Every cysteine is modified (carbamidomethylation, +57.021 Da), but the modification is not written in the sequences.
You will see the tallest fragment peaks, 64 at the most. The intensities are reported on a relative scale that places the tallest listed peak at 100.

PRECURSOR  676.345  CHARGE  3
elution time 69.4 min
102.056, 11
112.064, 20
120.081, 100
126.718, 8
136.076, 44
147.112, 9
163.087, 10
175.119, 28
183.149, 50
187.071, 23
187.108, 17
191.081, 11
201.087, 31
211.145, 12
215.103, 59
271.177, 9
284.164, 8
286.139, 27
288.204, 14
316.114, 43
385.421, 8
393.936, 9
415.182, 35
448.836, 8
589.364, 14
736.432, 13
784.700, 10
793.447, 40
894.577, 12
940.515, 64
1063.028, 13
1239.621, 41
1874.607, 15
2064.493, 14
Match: VDAEVPLSEM(+15.99)FGFSTILR
Conf.: near certain
Runners-up: none
Modified residues: oxidation on M10 | Chemical formula: C91H143N21O29S | Share of listed intensity explained: 71% | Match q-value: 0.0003 | Observed mass: 2026.013 Da
Fragment matches: 175.119: y1 | 288.204: y2 | 589.364: y5 | 736.432: y6 | 793.447: y7 | 940.515: y8 | 215.103: b2 | 286.139: b3 | 415.182: b4 | 271.177: y2-NH3 | 187.108: a2 | 183.149: internal PL-CO | 187.071: internal DA | 201.087: internal AE | 211.145: internal PL | 316.114: internal DAE | 102.056: immonium E | 120.081: immonium F

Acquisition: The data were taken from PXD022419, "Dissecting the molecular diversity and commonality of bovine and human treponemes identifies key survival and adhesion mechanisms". Cell pellets lysed in SDS/DTT with heating and sonication, FASP digestion with trypsin, desalted; nanoLC on a 50 cm C18 column with a 90 min gradient; Q Exactive data-dependent top-10 HCD. Sample conditions: organism: Treponema pedis; material: cell pellet. The sample was digested using trypsin. Acquisition was done on Q Exactive.